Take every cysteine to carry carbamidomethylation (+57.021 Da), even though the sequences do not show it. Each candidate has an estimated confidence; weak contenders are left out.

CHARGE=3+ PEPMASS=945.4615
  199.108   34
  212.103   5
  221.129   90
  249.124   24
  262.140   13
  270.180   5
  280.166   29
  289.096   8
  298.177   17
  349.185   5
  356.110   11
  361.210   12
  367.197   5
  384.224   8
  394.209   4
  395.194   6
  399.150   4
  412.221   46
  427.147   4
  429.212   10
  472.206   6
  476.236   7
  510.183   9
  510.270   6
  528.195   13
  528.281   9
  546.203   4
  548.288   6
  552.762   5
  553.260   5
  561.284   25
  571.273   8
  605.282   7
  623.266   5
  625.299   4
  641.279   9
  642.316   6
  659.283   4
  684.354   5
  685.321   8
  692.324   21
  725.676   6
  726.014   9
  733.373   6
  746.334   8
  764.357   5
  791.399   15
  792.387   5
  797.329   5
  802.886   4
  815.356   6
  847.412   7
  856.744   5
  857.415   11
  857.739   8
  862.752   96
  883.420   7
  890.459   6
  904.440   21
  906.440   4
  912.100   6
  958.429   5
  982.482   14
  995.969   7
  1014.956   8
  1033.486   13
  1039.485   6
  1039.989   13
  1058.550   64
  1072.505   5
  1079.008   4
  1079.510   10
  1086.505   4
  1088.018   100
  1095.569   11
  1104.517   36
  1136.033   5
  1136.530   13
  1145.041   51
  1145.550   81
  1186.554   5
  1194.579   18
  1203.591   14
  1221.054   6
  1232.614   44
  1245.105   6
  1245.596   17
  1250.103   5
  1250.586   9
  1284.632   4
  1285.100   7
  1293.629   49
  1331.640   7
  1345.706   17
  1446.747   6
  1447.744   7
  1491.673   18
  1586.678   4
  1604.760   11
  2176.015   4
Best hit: TFPTVNPSTGEVICQVAEGNKEDVDK - firm, 99%
Chemical formula: C120H192N32O45S
Calculated mass: 2833.3440 Da
Error: +6.6 ppm
Share of listed intensity explained: 66%
Bonds covered: 20 of 25
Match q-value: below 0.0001
Species: Mus musculus
Residues whose order the peaks leave open: T1-F2, T9-V12, D25-K26
Assigned peaks: y2 +DK = 262.140 | y3 +V = 361.210 | y4 +D = 476.236 | y5 +E = 605.282 | y6 +K = 733.373 | y6²⁺ = 367.197 | y7 +N = 847.412 | y8 +G = 904.440 | y9 +E = 1033.486 | y10 +A = 1104.517 | y10²⁺ = 552.762 | y11 +V = 1203.591 | y12 +Q = 1331.640 | y13 +C = 1491.673 | y13²⁺ = 746.334 | y14 +I = 1604.760 | y14²⁺ = 802.886 | y18²⁺ = 995.969 | y19²⁺ +S = 1039.485 | y20²⁺ +P = 1088.018 | y21²⁺ +N = 1145.041 | y22²⁺ +V = 1194.579 | y23²⁺ +T = 1245.105 | y24²⁺ +P = 1293.629 | y24³⁺ = 862.752 | b2 +TF = 249.124 | y10-H2O = 1086.505 | y11-NH3 = 1186.554 | y20-H2O²⁺ = 1079.008 | y20-NH3²⁺ = 1079.510 | y21-H2O²⁺ = 1136.033 | y21-NH3²⁺ = 1136.530 | y24-H2O²⁺ = 1284.632 | y24-NH3²⁺ = 1285.100 | b4-H2O = 429.212 | b5-H2O = 528.281 | b6-H2O = 642.316 | a2 = 221.129 | PT internal = 199.108 | NP internal = 212.103 | PTV-H2O internal = 280.166 | CQ internal = 289.096 | PTV internal = 298.177 | PTVN internal = 412.221 | PSTGE internal = 472.206 | PSTGEV internal = 571.273 | y10²⁺ M+1 = 553.260 | y19²⁺ M+1 = 1039.989 | y21²⁺ M+1 = 1145.550

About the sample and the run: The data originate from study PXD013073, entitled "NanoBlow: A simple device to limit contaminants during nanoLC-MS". Sample species: Mus musculus. Proteins were subjected to digestion with trypsin. MS/MS on Q Exactive, fragmentation by HCD.